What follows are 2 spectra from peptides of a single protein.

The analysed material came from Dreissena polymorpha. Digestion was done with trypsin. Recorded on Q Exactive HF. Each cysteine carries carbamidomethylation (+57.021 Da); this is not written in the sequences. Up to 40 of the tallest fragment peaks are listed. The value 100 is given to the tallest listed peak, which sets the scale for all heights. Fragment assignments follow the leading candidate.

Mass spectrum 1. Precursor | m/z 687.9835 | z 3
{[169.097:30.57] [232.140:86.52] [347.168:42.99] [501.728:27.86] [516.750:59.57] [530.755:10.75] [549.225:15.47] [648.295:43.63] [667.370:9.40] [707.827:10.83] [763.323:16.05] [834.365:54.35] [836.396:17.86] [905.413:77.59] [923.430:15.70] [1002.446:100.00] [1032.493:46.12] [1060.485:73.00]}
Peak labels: 169.097: PA internal, 232.140: y2, 347.168: y3, 501.728: y10^2+, 530.755: b9^2+, 549.225: y5, 648.295: y6, 707.827: b13^2+, 763.323: y7, 834.365: y8, 836.396: b7, 905.413: y9, 923.430: b8, 1002.446: y10, 1032.493: a9, 1060.485: b9
Peptide matches: {"VQHRGEESHPAADVSDDGR": 0.99}

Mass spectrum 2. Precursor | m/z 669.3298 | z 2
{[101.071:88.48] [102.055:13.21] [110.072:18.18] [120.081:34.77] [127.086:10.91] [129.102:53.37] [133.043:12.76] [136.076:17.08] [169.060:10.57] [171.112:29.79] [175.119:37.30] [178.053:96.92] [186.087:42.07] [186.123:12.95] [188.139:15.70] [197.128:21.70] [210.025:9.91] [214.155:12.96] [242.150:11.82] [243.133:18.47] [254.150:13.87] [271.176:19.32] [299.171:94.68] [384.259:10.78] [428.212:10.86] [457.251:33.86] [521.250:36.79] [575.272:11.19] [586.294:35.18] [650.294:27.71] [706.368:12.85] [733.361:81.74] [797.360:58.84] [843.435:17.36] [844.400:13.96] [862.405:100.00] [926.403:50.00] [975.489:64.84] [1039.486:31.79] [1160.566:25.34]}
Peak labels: 101.071: Q immonium, 102.055: E immonium, 120.081: F immonium, 171.112: b2, 175.119: y1, 271.176: a3, 299.171: b3, 428.212: GQLE internal, 457.251: y4-CH4SO, 521.250: y4, 575.272: y9-H2O^2+, 586.294: y5-CH4SO, 650.294: y5, 733.361: y6-CH4SO, 797.360: y6, 862.405: y7-CH4SO, 926.403: y7, 975.489: y8-CH4SO, 1039.486: y8, 1160.566: y10-CH4SO
Peptide matches: {"IGQLEFEAQM(+15.99)R": 0.99}

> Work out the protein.
Class II aldolase/adducin N-terminal domain-containing protein (DPMN_165753, A0A9D4ITJ5).

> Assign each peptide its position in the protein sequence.
IGQLEFEAQMR (200-210), VQHRGEESHPAADVSDDGR (477-495).

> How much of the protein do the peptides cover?
The peptides cover 30 of the 685 residues, i.e. 4%.